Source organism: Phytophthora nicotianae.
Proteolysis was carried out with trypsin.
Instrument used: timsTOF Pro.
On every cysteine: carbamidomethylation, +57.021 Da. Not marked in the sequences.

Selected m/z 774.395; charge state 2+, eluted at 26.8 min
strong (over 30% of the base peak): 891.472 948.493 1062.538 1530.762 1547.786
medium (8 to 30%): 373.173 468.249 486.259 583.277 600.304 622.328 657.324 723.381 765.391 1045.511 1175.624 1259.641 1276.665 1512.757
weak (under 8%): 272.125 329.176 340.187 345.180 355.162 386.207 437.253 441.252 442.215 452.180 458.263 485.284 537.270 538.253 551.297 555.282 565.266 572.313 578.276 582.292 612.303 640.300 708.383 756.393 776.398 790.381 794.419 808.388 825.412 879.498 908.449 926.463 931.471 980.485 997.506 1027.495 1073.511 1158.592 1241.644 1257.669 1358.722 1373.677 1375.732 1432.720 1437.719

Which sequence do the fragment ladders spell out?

Neutral mass 1546.775 Da (precursor m/z 774.395, 2+).

Stepping through the y ions from the C-terminus, beginning from water plus a proton (19.018):
y? 437.253: +418.235 = an unread stretch
y? 551.297: +114.044 = N
y? 622.328: +71.031 = A
y? 723.381: +101.053 = T
y? 794.419: +71.038 = A
y? 891.472: +97.053 = P
y? 948.493: +57.021 = G
y? 1062.538: +114.045 = N
y? 1175.624: +113.086 = L/I
y? 1276.665: +101.041 = T
y? 1375.732: +99.067 = V
Between the last y ion and the whole peptide (MH+): 172.05 = a gap (could be D + G, in either order)

b series, N-terminal end first, starting from the mass of a proton (1.007):
b? 272.125: +271.118 = a gap (could be D + R, in either order)
b? 373.173: +101.048 = T
b? 486.259: +113.086 = L/I
b? 600.304: +114.045 = N
b? 657.324: +57.020 = G
b? 825.412: +168.088 = a gap (could be A + P, in either order)
b? 926.463: +101.051 = T
b? 997.506: +71.043 = A
b? 1373.677: +376.171 = an unread stretch
The last b ion falls 156.10 short of MH+ minus water, which corresponds to R

Joining the ladders at b 1373.677 and y 437.253: 262.14 = a gap (could be V + Y, in either order)

Putting the steps together: (172.05 Da)VTLNGPATAN(262.14 Da)R. This is not a full sequence. I and L are not distinguished.

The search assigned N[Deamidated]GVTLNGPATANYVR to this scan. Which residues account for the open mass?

172.05 = N[Deamidated]G (calculated 172.048)
262.14 = YV (calculated 262.132)
The peptide's calculated mass is 1546.774 Da.

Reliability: 95%
Fragment annotation: 272.125 b3, 345.180 a4, 355.162 b4-H2O, 373.173 b4, 386.207 int. TLNG, 437.253 y3, 458.263 a5, 468.249 b5-H2O, 486.259 b5, 551.297 y4, 582.292 b6-H2O, 583.277 b6-NH3, 600.304 b6, 622.328 y5, 640.300 b7-NH3, 657.324 b7, 723.381 y6, 765.391 precursor-H2O++, 794.419 y7, 808.388 b9-NH3, 825.412 b9, 891.472 y8, 908.449 b10-H2O, 926.463 b10, 931.471 y9-NH3, 948.493 y9, 997.506 b11, 1045.511 y10-NH3, 1062.538 y10, 1158.592 y11-NH3, 1175.624 y11, 1259.641 y12-NH3, 1276.665 y12, 1358.722 y13-NH3, 1373.677 b14, 1375.732 y13, 1547.786 precursor